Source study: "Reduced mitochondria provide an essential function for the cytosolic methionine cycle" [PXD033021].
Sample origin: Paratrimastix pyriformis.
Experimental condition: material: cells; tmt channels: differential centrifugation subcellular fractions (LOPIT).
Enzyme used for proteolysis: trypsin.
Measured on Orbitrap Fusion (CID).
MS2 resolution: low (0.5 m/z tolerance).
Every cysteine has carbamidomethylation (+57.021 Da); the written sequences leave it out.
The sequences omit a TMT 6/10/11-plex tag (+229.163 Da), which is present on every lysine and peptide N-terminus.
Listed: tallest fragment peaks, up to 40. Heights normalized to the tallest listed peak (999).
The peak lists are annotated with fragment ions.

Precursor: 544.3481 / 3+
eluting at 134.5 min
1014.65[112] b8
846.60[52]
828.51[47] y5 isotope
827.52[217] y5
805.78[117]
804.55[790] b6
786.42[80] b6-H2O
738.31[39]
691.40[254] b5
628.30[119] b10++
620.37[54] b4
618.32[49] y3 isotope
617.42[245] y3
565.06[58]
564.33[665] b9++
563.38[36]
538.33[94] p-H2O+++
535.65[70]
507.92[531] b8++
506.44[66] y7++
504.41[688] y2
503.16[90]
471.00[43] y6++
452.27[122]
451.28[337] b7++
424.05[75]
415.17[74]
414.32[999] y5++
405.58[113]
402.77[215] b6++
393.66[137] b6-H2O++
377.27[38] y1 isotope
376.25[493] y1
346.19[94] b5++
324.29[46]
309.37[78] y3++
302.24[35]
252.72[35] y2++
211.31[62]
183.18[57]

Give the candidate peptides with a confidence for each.
TAAFALPILQK, 99%

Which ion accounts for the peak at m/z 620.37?
For m/z 620.37, the assignment is b4: the first 4 residues (TAAF), charge 1+.

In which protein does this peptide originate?
DEAD-box ATP-dependent RNA helicase 36 (PAPYR_1200, A0ABQ8UUC5), residues 86 to 96.

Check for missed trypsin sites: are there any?
Missed cleavages: none.

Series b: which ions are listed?
b4, b5, b6, b7, b8, b9 and b10.